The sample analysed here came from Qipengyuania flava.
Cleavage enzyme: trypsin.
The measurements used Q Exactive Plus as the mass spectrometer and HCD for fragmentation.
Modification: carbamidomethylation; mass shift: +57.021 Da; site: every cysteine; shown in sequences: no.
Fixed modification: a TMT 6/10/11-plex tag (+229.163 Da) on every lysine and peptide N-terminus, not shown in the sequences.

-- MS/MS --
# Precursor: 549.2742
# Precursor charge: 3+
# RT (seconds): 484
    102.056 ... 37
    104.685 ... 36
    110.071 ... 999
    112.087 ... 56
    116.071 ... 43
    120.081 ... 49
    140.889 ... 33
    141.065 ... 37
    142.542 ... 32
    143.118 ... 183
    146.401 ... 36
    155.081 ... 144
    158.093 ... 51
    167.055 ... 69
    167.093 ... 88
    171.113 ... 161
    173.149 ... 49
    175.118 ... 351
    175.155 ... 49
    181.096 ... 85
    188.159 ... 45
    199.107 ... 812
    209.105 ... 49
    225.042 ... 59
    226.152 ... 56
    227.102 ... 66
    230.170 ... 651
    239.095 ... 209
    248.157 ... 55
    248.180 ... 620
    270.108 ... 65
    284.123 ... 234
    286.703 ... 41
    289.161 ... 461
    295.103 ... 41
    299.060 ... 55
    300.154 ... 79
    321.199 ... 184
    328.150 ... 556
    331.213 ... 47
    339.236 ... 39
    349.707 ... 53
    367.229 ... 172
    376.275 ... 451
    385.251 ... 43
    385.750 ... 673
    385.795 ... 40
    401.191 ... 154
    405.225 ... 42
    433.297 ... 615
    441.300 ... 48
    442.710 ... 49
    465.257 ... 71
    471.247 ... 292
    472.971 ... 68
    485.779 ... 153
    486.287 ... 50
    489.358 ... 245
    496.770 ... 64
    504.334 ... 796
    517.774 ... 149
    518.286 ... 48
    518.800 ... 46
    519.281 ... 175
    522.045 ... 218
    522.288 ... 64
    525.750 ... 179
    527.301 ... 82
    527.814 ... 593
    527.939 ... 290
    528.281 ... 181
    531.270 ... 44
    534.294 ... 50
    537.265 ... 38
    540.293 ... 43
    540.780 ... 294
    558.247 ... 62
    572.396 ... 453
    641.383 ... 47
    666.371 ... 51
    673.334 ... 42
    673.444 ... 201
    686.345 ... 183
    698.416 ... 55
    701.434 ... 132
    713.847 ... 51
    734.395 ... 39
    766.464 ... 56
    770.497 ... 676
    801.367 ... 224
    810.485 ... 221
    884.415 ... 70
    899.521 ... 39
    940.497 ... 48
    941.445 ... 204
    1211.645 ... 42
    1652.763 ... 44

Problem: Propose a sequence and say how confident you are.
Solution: HGFDDM[+15.9949]GHAGK [near certain]

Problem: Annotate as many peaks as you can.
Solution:
  110.071 imm H
  120.081 imm F
  230.170 whole tag
  321.199 y4++
  339.236 a1
  349.707 y5++
  367.229 b1
  376.275 y1
  401.191 b5++
  433.297 y2
  504.334 y3
  527.939 prec-CH4SO+++
  686.345 b4
  698.416 y5
  801.367 b5
  884.415 b6-CH4SO

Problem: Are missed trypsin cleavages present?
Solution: No missed cleavages.

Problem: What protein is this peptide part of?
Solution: Glutamate dehydrogenase (D0Y83_03835, A0A5P6N955), residues 313 to 323.